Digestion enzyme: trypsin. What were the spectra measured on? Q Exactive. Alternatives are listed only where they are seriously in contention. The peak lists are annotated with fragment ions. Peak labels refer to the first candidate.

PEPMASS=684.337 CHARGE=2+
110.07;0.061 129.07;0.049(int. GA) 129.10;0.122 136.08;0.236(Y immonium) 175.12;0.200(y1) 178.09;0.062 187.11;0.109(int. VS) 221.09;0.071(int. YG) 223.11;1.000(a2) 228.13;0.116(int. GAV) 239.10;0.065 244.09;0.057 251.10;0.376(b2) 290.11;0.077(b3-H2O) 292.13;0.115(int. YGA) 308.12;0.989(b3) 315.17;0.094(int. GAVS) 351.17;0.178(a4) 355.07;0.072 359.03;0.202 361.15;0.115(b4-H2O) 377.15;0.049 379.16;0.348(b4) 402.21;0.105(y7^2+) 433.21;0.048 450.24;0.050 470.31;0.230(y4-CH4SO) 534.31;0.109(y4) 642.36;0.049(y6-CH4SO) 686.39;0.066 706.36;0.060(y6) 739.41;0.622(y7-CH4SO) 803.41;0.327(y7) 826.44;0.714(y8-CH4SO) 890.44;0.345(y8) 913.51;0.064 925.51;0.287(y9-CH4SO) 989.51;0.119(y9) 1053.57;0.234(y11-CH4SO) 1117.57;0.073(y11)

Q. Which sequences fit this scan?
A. SYGAVSPGDLVM(+15.99)R (firm, 99%)